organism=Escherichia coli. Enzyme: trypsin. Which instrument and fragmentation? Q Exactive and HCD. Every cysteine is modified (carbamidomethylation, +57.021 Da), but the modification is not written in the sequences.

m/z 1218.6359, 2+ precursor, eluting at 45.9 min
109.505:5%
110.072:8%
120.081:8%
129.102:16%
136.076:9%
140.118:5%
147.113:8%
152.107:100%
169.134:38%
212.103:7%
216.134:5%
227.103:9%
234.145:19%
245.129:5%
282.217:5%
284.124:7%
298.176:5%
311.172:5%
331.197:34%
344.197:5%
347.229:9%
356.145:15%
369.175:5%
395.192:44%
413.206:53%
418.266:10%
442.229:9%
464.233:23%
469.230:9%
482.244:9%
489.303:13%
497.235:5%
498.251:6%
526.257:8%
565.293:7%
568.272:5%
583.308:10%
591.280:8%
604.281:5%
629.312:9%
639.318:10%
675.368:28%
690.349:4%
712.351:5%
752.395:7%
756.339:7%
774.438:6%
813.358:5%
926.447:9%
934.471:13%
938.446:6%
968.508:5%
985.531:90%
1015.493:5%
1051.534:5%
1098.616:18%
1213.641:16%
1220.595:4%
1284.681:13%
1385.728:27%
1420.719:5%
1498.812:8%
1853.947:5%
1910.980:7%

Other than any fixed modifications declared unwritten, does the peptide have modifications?
Modified: yes (crotonylation on K3).

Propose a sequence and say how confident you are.
DTK[+68.0262]LGPEEITADIPNVGEAALSK
ID confidence: fairly confident, 90%

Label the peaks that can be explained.
y1 (147.113); y2 (234.145); y3 (347.229); y4 (418.266); y5 (489.303); y7 (675.368); y8 (774.438); y10 (985.531); y11 (1098.616); y12 (1213.641); y13 (1284.681); y14 (1385.728); y15 (1498.812); y18 (1853.947); y19 (1910.980); b3 (413.206); b5 (583.308); b8 (938.446); b9 (1051.534); y1-H2O (129.102); y2-H2O (216.134); y10-NH3 (968.508); b3-H2O (395.192); b5-H2O (565.293); internal PN (212.103); internal PE (227.103); internal GPE (284.124); internal TK[+68.0262] (298.176); internal PNV (311.172); internal PEE (356.145); internal PEEI (469.230); internal PNVGE (497.235); internal PNVGEA (568.272)

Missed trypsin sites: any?
No, none.

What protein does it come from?
DNA-directed RNA polymerase subunit beta (rpoB, P0A8V4), residues 842 to 864.

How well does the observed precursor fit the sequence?
Taking 1218.6289 as the calculated m/z, the error equals +5.8 ppm.

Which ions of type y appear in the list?
y1, y2, y3, y4, y5, y7, y8, y10, y11, y12, y13, y14, y15, y18 and y19.